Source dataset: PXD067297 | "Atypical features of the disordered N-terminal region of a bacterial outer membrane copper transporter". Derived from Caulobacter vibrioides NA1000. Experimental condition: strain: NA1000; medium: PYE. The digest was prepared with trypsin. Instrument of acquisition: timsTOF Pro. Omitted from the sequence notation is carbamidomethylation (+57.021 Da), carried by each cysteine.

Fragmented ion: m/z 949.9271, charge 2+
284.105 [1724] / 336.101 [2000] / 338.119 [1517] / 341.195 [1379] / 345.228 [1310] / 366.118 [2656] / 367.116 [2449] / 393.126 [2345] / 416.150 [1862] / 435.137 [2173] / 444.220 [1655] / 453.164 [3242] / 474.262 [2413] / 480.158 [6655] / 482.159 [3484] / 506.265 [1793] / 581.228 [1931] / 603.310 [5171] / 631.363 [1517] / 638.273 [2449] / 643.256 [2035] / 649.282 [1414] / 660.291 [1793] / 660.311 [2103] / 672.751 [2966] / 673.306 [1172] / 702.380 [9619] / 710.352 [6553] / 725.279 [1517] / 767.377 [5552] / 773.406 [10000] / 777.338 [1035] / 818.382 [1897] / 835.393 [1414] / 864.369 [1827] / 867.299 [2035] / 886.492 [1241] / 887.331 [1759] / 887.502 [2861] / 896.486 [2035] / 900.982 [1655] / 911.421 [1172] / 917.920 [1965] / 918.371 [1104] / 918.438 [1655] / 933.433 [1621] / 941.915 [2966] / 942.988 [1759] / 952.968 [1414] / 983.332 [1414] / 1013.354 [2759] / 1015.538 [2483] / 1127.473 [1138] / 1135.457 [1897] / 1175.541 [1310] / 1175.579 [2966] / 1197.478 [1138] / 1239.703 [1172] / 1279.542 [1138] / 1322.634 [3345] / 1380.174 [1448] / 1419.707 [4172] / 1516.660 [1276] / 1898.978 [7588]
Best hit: M[+15.9949]SMNPFCEIAVEEAVR (fair); MSM[+15.9949]NPFCEIAVEEAVR (speculative)
Protein: Electron transfer flavoprotein subunit beta (CCNA_00764, A0A0H3C4K0); Location: 33-48; Taxon: Caulobacter vibrioides; Neutral mass: 1897.840 Da
Fragment assignments under the best match:
338.119	a3
345.228	y3
366.118	b3
474.262	y4
480.158	b4
603.310	y5
702.380	y6
710.352	y12++
767.377	y13++
773.406	y7
867.299	b7-NH3
886.492	y8
1013.354	b8
1015.538	y9
1175.579	y10
1197.478	b10
1322.634	y11
1419.707	y12